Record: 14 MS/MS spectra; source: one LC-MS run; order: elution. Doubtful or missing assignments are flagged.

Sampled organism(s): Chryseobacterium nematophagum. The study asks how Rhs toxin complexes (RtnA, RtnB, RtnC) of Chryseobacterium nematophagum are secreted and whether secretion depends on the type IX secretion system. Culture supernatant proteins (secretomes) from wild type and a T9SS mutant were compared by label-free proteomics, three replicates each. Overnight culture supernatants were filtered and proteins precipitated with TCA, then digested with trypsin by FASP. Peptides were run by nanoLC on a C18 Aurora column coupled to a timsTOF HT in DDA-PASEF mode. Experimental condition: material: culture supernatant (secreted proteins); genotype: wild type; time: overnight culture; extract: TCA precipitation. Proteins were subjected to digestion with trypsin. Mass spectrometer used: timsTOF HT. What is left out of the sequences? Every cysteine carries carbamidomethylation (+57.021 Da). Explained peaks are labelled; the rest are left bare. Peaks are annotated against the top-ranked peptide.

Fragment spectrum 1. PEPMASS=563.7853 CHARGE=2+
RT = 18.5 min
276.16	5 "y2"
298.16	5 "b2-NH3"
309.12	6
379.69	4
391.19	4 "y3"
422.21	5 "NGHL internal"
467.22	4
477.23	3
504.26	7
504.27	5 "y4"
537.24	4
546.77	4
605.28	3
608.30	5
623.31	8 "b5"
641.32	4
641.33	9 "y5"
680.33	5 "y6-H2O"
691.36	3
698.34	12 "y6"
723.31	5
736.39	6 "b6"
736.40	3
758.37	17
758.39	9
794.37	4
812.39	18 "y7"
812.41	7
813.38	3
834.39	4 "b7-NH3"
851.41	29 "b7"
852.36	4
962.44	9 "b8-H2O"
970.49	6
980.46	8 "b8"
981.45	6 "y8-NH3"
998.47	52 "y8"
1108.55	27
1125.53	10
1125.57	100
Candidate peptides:
* KWNGHLDEK (prob. 0.99)
Calculated mass: 1125.5567 Da; Precursor mass error: -0.6 ppm; Intensity explained: 44%; Protein's organism: Chryseobacterium nematophagum

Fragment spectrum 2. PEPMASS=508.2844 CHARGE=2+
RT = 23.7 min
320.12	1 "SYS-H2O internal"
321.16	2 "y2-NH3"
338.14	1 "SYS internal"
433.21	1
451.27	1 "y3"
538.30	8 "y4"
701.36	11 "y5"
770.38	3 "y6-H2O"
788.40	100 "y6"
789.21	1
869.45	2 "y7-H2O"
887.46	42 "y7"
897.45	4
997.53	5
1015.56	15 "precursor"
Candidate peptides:
* KVSYSIYR (prob. 0.99)
Calculated mass: 1014.5498 Da; Precursor mass error: +4.3 ppm; Intensity explained: 94%

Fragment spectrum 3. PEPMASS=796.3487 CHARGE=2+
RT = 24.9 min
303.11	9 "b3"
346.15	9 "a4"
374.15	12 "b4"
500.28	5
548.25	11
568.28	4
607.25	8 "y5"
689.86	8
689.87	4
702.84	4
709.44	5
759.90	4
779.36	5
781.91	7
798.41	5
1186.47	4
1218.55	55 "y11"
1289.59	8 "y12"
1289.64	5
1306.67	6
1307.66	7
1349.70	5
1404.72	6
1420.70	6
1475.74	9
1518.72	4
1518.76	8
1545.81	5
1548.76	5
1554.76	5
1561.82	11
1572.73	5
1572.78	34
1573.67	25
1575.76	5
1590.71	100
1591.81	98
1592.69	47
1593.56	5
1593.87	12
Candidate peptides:
* MGNAPGTENLSDEEK (prob. 0.60)

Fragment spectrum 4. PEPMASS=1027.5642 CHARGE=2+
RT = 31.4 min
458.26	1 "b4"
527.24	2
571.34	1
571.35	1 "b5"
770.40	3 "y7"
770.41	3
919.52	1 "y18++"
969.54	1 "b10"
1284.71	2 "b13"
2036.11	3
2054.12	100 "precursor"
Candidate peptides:
* TDKLIGGNAVTTIPDADKPK (prob. 0.90)
Calculated mass: 2053.1055 Da; Precursor mass error: +4.0 ppm; Intensity explained: 93%; Protein's organism: Chryseobacterium nematophagum

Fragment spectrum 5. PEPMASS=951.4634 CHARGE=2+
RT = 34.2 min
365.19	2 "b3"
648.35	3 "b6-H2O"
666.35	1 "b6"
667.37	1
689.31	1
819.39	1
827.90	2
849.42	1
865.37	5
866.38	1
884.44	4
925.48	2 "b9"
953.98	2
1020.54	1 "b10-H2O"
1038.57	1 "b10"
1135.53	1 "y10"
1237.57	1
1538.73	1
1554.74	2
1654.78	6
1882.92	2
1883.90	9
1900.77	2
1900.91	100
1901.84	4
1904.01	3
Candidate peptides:
* NHLTSLTGTLPNYDNNK (prob. 0.90)
Calculated mass: 1900.9279 Da; Precursor mass error: -8.2 ppm; Intensity explained: 7%

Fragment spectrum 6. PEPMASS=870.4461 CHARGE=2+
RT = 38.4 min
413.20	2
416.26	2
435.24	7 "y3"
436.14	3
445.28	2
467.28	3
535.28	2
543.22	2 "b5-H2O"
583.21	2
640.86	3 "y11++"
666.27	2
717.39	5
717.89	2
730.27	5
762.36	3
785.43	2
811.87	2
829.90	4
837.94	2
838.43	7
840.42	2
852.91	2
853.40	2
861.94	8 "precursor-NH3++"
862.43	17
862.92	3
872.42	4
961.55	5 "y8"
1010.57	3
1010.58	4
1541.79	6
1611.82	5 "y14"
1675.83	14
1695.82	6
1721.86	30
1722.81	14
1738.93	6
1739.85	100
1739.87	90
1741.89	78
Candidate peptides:
* QAMETAFGKEVLPYR (prob. 0.90)
Calculated mass: 1738.8712 Da; Precursor mass error: +3.7 ppm; Intensity explained: 6%

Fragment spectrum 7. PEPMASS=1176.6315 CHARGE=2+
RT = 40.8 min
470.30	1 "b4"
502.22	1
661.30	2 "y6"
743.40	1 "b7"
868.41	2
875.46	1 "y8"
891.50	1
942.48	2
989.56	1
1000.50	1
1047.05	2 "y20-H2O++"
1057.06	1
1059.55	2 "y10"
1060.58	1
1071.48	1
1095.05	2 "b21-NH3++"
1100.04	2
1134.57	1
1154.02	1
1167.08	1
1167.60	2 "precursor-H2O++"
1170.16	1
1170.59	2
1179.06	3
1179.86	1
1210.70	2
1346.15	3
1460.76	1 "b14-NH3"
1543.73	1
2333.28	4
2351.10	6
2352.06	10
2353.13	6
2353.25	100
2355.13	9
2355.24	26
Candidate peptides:
* KIIDESGLNVHSAITLEEAANK (prob. 0.60)

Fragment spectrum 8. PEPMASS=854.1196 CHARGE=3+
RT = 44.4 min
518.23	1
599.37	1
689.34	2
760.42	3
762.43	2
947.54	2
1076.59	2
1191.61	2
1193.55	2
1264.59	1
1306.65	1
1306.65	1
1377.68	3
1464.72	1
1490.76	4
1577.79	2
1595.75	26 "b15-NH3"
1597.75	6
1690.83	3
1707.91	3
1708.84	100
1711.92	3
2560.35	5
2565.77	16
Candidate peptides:
* LKEYQGTALYATGDTDKFLANLK (prob. 0.60)

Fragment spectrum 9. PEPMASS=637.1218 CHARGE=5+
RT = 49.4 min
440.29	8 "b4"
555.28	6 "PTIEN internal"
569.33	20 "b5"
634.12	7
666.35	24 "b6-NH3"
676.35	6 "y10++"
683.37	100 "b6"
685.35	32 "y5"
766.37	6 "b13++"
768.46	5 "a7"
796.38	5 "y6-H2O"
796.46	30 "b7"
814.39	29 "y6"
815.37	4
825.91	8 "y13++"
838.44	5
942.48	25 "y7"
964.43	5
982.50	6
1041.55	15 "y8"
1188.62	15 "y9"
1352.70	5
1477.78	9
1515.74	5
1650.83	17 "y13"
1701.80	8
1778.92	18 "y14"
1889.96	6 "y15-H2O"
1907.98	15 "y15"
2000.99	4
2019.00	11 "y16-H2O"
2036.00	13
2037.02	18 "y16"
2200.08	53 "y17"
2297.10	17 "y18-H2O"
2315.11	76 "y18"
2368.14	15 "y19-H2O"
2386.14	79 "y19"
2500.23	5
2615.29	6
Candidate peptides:
* KPTIENIADYEEKGLEYFVKEPEHFR (prob. 0.99)
Calculated mass: 3180.5768 Da; Precursor mass error: -1.3 ppm; Intensity explained: 89%

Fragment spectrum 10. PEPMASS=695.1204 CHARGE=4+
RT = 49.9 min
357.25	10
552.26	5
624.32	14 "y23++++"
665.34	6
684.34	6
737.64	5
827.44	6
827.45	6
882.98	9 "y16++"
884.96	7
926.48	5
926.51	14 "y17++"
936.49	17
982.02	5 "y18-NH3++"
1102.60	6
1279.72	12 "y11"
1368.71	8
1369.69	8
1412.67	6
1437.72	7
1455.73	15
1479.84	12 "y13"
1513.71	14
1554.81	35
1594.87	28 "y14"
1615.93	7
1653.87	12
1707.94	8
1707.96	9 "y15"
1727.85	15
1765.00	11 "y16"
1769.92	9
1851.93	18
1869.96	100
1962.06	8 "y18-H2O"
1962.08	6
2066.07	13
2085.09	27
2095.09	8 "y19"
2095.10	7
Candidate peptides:
* VLANDGLDQSGIDSLTEKGFEVITKK (prob. 0.90)
Calculated mass: 2776.4495 Da; Precursor mass error: +1.1 ppm; Intensity explained: 25%
Further peaks fit a co-eluting peptide: TITDVVSHEFFHTVNPLK, 3+, precursor 695.37. Ions: y3 (357.25) | y9 (1102.60) | y11 (1368.71) | y12 (1455.73) | y13 (1554.81) | y14 (1653.87) | b15 (1727.85) | y16 (1869.96)

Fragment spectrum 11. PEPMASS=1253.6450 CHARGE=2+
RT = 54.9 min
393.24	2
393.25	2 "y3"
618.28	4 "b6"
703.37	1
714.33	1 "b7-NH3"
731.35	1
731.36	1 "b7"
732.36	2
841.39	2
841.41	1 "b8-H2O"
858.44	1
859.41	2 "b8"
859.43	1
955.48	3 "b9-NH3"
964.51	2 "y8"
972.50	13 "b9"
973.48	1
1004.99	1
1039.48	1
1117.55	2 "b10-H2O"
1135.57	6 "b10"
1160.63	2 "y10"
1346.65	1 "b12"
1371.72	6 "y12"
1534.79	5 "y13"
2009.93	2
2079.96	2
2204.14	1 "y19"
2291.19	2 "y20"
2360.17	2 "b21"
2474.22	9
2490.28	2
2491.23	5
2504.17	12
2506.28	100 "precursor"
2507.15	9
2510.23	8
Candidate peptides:
* NTSSDLLQIYPNPVSNQEIFVK (prob. 0.99)
Calculated mass: 2505.2751 Da; Precursor mass error: +0.1 ppm; Intensity explained: 72%; Protein's organism: Chryseobacterium nematophagum

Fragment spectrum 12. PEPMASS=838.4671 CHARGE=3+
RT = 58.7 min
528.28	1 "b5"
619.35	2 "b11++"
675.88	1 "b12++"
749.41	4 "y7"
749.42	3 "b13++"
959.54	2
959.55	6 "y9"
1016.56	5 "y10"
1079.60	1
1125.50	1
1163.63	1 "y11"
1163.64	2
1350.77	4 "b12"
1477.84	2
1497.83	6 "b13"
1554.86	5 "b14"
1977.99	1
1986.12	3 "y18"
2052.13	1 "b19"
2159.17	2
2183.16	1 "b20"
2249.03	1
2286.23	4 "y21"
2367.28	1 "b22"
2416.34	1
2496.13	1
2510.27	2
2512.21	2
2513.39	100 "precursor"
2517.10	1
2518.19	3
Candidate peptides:
* VKEGNPILKEELFGPLGMVMIAK (prob. 0.90)
Calculated mass: 2512.3797 Da; Precursor mass error: -0.1 ppm; Intensity explained: 87%

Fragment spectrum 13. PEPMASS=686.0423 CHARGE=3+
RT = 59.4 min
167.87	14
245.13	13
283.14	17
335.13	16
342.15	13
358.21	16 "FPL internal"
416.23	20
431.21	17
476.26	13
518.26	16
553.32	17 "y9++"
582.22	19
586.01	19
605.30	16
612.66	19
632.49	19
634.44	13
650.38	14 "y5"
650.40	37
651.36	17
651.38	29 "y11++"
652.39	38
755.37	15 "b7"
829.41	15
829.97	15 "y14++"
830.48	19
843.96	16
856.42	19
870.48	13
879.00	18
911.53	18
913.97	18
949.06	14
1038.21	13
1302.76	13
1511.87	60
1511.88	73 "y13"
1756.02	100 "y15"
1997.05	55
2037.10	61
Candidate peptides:
* ADNPFPLPVDQIVFDKLK (prob. 0.90)
Calculated mass: 2055.1041 Da; Precursor mass error: +0.5 ppm; Intensity explained: 29%; Protein's organism: Chryseobacterium nematophagum

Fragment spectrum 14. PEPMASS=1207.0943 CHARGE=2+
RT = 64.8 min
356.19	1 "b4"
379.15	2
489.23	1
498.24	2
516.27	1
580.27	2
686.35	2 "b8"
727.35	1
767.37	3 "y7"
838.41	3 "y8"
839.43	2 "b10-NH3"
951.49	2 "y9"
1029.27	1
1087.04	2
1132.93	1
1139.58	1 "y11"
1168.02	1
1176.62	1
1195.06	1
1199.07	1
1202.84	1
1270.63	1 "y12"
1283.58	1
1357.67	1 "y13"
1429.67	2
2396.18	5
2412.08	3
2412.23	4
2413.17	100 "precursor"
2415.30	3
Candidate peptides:
* QLGGSATAGLEASMSTLAGSFDSVR (prob. 0.90)
Calculated mass: 2412.1591 Da; Precursor mass error: +6.2 ppm; Intensity explained: 76%